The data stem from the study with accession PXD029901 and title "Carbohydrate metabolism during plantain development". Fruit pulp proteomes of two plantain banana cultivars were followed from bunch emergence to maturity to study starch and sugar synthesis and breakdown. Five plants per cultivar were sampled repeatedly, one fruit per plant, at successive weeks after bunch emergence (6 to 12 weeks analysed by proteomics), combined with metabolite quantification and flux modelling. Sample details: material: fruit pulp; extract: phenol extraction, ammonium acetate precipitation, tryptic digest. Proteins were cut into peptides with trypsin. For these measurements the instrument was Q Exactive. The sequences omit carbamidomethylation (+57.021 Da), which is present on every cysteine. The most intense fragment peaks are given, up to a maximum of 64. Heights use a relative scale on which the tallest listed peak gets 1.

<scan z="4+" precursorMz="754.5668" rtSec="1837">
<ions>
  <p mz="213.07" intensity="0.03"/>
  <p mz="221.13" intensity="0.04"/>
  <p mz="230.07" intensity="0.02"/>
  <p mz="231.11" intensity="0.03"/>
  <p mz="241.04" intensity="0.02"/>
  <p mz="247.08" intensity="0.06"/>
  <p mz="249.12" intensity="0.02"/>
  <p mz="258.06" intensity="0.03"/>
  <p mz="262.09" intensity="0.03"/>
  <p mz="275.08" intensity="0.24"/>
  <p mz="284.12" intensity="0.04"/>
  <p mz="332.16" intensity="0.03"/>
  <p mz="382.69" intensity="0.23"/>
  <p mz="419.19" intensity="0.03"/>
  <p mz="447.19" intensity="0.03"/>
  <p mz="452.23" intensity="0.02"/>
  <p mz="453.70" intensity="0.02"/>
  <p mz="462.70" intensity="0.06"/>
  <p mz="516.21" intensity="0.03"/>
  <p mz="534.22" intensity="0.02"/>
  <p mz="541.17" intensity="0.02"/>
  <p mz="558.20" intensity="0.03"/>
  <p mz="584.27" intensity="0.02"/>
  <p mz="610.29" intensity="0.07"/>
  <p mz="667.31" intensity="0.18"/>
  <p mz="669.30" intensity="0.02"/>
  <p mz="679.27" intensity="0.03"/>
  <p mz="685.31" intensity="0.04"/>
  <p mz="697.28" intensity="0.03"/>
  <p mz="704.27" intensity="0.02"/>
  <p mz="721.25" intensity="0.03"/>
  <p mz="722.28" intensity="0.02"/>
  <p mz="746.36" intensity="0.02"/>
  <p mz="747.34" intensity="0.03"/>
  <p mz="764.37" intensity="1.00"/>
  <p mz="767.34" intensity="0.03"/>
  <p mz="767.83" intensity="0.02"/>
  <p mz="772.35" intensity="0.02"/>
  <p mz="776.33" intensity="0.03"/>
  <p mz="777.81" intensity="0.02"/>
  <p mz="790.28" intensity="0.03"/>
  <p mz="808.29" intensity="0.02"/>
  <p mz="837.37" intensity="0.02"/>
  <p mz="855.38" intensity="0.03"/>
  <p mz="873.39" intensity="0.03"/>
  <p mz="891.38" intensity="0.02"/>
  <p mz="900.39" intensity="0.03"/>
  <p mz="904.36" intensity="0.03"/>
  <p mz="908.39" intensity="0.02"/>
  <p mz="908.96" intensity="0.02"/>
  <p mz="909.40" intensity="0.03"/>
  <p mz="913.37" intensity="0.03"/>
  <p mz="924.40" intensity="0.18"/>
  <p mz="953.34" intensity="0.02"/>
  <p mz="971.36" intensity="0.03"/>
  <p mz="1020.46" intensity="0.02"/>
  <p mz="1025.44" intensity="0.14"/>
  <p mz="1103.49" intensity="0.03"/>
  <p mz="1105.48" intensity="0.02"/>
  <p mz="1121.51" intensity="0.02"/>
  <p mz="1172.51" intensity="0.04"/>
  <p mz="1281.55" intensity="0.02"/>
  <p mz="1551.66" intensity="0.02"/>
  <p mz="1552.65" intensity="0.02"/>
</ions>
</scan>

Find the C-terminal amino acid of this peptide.
That is arginine (R).

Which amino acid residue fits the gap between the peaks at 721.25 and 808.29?
The two peaks differ by 87.04; this matches serine (S), residue mass 87.03.

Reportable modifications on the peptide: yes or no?
Negative.

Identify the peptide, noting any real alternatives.
NCPDAYSYPKDDQTSTFTCPGGTNYR (prob. 99%)

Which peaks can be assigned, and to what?
int(TF-CO) 221.13
a2 247.08
int(TF) 249.12
b2-NH3 258.06
int(TC) 262.09
b2 275.08
int(PDA) 284.12
y7++ 382.69
int(PDAY) 447.19
y3 452.23
y8-H2O++ 453.70
y8++ 462.70
int(PDAYS) 534.22
b5-NH3 541.17
b5 558.20
int(PKDDQ) 584.27
y5 610.29
y6 667.31
int(PKDDQT) 685.31
int(PDAYSY) 697.28
b6 721.25
y7-H2O 746.36
y7-NH3 747.34
y7 764.37
b13++ 777.81
b7-H2O 790.28
b7 808.29
b16-H2O++ 913.37
y8 924.40
b8-H2O 953.34
b8 971.36
y9 1025.44
y10 1172.51